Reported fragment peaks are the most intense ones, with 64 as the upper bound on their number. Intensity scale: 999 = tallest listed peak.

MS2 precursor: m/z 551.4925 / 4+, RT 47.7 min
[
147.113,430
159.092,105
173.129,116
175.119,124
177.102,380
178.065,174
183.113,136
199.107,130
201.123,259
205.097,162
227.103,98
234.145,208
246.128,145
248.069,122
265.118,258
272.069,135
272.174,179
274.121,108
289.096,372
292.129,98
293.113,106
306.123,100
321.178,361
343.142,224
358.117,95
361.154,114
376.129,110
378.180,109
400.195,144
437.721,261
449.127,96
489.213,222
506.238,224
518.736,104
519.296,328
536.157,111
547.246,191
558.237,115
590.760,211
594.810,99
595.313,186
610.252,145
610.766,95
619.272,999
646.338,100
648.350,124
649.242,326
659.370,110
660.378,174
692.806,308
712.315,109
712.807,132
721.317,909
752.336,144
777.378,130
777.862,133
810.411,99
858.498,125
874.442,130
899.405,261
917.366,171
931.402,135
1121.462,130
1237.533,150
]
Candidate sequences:
1) LSC(cam)QC(cam)LGFGSGHFRC(cam)DSSK - 0.99
Mods: carbamidomethylation on C3, carbamidomethylation on C5 and carbamidomethylation on C15
Calculated mass: 2201.9405 Da
Precursor mass error: +0.2 ppm
Intensity explained: 64%
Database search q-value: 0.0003
Protein: Fibronectin (FN1, Q28377)
Observed mass: 2201.941 Da
Residues the ladder does not order: L1-S2, R14-D16
Identified fragments:
147.113 → y1
173.129 → a2
177.102 → int(GF-CO)
183.113 → b2-H2O
201.123 → b2
205.097 → int(GF)
234.145 → y2
246.128 → int(C(cam)L-CO)
248.069 → int(SC(cam))
274.121 → int(C(cam)L)
289.096 → int(C(cam)Q)
292.129 → int(FGS)
321.178 → y3
343.142 → b3-H2O
358.117 → int(SC(cam)Q-H2O)
361.154 → b3
376.129 → int(SC(cam)Q)
449.127 → int(C(cam)QC(cam))
489.213 → b4
518.736 → y8++
536.157 → int(SC(cam)QC(cam))
547.246 → y9++
590.760 → y10++
610.766 → y11-NH3++
619.272 → y11++
649.242 → b5
692.806 → y12++
712.315 → y13-H2O++
712.807 → y13-NH3++
721.317 → y13++
752.336 → y6
777.862 → y14++
899.405 → y7
1237.533 → y11

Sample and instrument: The specimen is from Equus caballus. Protease used: trypsin. Fragmented using HCD.